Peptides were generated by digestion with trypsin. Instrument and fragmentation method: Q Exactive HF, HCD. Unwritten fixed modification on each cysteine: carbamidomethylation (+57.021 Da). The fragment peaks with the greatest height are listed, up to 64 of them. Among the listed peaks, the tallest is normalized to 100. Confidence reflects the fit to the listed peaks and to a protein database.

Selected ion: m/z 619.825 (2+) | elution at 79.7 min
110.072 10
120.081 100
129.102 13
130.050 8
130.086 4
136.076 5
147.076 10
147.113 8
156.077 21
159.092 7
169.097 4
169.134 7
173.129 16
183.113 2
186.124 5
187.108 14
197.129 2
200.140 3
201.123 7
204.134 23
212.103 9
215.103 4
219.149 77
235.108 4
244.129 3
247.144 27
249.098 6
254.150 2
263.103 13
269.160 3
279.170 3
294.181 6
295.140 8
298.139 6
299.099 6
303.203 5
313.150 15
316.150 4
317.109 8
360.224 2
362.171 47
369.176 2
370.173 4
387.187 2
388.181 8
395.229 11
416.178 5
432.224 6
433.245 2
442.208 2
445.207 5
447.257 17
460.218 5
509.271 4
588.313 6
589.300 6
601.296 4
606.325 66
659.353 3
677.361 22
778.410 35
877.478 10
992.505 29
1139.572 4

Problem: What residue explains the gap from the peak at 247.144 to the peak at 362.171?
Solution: The spacing of 115.027 matches aspartate (D), whose residue mass is 115.027.

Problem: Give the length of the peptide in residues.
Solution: It has 11 residues.

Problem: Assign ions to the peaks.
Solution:
147.113  y1
294.181  y2
395.229  y3
509.271  y4
606.325  y5
677.361  y6
778.410  y7
877.478  y8
992.505  y9
1139.572  y10
247.144  b2
362.171  b3
129.102  y1-18
130.086  y1-17
588.313  y5-18
589.300  y5-17
659.353  y6-18
219.149  a2
169.097  int AP
173.129  int VT-28
183.113  int VT-18
187.108  int DV-28
201.123  int VT
212.103  int PN
215.103  int DV
235.108  int FD-28
263.103  int FD
295.140  int PNT-18
298.139  int DVT-18
313.150  int PNT
316.150  int DVT
387.187  int DVTA
460.218  int PNTF
120.081  immonium F

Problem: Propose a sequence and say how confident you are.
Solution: VFDVTAPNTFK 0.99

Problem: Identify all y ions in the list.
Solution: y1, y2, y3, y4, y5, y6, y7, y8, y9 and y10.